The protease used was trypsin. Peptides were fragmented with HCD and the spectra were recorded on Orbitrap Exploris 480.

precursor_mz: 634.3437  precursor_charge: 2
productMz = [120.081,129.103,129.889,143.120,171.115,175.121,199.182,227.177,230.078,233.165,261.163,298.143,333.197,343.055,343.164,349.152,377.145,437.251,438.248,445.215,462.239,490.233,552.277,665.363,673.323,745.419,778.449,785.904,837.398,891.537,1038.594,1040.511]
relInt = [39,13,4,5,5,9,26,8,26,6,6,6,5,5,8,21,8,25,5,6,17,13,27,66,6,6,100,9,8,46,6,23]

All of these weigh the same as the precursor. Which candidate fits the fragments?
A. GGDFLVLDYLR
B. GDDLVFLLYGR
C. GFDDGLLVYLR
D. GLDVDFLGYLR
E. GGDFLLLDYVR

Answer: E (GGDFLLLDYVR).

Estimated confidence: 0.99
Fragment ions: 778.449 is y6, 665.363 is y5, 891.537 is y7, 120.081 is imm F, 552.277 is y4, 230.078 is b3, 199.182 is int LL-CO, 437.251 is y3, 349.152 is a4, 462.239 is a5, 490.233 is b5, 175.121 is y1, 227.177 is int LL, 377.145 is b4, 261.163 is int FL, 1038.594 is y8, 233.165 is int FL-CO